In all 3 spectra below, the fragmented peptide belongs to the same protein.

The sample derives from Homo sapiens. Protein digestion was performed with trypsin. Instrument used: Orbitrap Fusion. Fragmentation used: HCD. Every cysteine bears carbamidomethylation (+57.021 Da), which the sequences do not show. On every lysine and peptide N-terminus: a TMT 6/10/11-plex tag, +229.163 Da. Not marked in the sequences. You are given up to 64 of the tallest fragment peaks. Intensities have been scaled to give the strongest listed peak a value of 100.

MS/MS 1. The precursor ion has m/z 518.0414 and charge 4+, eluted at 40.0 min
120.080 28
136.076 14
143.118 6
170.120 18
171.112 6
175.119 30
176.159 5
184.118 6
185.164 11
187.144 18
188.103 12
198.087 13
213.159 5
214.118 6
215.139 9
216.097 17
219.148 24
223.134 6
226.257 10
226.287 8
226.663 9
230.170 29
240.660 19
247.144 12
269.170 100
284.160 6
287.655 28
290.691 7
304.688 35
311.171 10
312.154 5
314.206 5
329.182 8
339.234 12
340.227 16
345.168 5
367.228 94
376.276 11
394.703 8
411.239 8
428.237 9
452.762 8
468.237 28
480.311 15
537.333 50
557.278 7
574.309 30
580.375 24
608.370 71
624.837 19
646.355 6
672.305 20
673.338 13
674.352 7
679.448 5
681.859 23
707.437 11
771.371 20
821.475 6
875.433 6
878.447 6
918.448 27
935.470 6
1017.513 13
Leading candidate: HLGAVNTIVFVDENRR (prob. 99%)
Annotation:
120.080 28 imm. F
136.076 14 ?
143.118 6 internal LG-CO
170.120 18 ?
171.112 6 internal LG
175.119 30 y1
176.159 5 ?
184.118 6 b1++
185.164 11 internal IV-CO
187.144 18 internal TI-CO
188.103 12 internal NT-CO
198.087 13 internal NT-H2O
213.159 5 internal IV
214.118 6 internal VN
215.139 9 internal TI
216.097 17 internal NT
219.148 24 internal VF-CO
223.134 6 y3++
226.257 10 ?
226.287 8 ?
226.663 9 ?
230.170 29 whole tag
240.660 19 b2++
247.144 12 internal VF
269.170 100 b3++
284.160 6 ?
287.655 28 y4++
290.691 7 ?
304.688 35 b4++
311.171 10 internal NTI-H2O
312.154 5 ?
314.206 5 internal TIV
329.182 8 internal NTI
339.234 12 a1
340.227 16 ?
345.168 5 y5++
367.228 94 b1
376.276 11 ?
394.703 8 y6++
411.239 8 b6++
428.237 9 y3-NH3
452.762 8 b7-H2O++
468.237 28 y7++
480.311 15 b2
537.333 50 b3
557.278 7 y4-NH3
574.309 30 y4
580.375 24 a4
608.370 71 b4
624.837 19 y10++
646.355 6 ?
672.305 20 y5-NH3
673.338 13 y11-NH3++
674.352 7 ?
679.448 5 a5
681.859 23 y11++
707.437 11 b5
771.371 20 y6-NH3
821.475 6 b6
875.433 6 ?
878.447 6 ?
918.448 27 y7-NH3
935.470 6 y7
1017.513 13 y8-NH3

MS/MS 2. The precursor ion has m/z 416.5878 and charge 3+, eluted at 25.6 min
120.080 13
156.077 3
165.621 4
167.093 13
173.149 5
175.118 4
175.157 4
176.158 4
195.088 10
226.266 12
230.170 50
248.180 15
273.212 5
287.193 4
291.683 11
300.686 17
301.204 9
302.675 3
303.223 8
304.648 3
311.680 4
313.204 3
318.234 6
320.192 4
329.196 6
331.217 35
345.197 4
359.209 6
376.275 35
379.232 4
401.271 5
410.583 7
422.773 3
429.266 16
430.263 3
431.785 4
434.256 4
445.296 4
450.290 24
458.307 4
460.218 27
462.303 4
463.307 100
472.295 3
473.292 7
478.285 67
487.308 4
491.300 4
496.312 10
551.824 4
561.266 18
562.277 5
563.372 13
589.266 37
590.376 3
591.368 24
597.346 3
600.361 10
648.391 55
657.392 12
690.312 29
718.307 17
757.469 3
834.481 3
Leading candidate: TFIGHSK (prob. 99%)
Annotation:
120.080 13 imm. F
156.077 3 ?
165.621 4 ?
167.093 13 internal GH-CO
173.149 5 ?
175.118 4 ?
175.157 4 ?
176.158 4 ?
195.088 10 internal GH
226.266 12 ?
230.170 50 whole tag
248.180 15 ?
273.212 5 ?
287.193 4 ?
291.683 11 y3-H2O++
300.686 17 y3++
301.204 9 ?
302.675 3 ?
303.223 8 a1
304.648 3 ?
311.680 4 ?
313.204 3 ?
318.234 6 ?
320.192 4 y4-H2O++
329.196 6 y4++
331.217 35 b1
345.197 4 ?
359.209 6 ?
376.275 35 y1
379.232 4 ?
401.271 5 ?
410.583 7 prec-H2O+++
422.773 3 ?
429.266 16 ?
430.263 3 ?
431.785 4 ?
434.256 4 ?
445.296 4 y2-H2O
450.290 24 a2
458.307 4 ?
460.218 27 ?
462.303 4 ?
463.307 100 y2
472.295 3 ?
473.292 7 ?
478.285 67 b2
487.308 4 ?
491.300 4 ?
496.312 10 ?
551.824 4 ?
561.266 18 ?
562.277 5 ?
563.372 13 a3
589.266 37 ?
590.376 3 ?
591.368 24 b3
597.346 3 ?
600.361 10 y3
648.391 55 b4
657.392 12 y4
690.312 29 ?
718.307 17 ?
757.469 3 ?
834.481 3 ?

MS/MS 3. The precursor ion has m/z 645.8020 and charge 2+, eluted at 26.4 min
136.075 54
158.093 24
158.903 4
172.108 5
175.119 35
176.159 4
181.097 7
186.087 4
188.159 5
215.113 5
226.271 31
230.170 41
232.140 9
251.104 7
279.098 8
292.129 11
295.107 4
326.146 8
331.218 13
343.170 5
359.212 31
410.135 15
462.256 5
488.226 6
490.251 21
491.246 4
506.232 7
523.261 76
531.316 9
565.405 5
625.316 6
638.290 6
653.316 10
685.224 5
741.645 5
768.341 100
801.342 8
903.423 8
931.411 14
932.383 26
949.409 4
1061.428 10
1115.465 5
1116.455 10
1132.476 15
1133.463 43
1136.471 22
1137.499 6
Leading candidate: EMYDYQGR (prob. 99%)
Annotation:
136.075 54 imm. Y
158.093 24 y1-NH3
158.903 4 ?
172.108 5 ?
175.119 35 y1
176.159 4 ?
181.097 7 ?
186.087 4 internal QG
188.159 5 ?
215.113 5 y2-NH3
226.271 31 ?
230.170 41 whole tag
232.140 9 y2
251.104 7 internal YD-CO
279.098 8 internal YD
292.129 11 internal YQ
295.107 4 ?
326.146 8 ?
331.218 13 a1
343.170 5 y3-NH3
359.212 31 b1
410.135 15 internal MYD
462.256 5 a2
488.226 6 ?
490.251 21 b2
491.246 4 ?
506.232 7 y4-NH3
523.261 76 y4
531.316 9 ?
565.405 5 ?
625.316 6 a3
638.290 6 y5
653.316 10 b3
685.224 5 ?
741.645 5 ?
768.341 100 b4
801.342 8 ?
903.423 8 ?
931.411 14 b5
932.383 26 y7
949.409 4 ?
1061.428 10 ?
1115.465 5 ?
1116.455 10 ?
1132.476 15 ?
1133.463 43 ?
1136.471 22 ?
1137.499 6 ?

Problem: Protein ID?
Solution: Pre-mRNA-processing factor 17 (CDC40, O60508).

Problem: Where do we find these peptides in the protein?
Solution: EMYDYQGR (245-252), TFIGHSK (327-333), HLGAVNTIVFVDENRR (417-432).

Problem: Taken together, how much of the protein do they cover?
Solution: The covered part amounts to 31 of 579 residues (5%).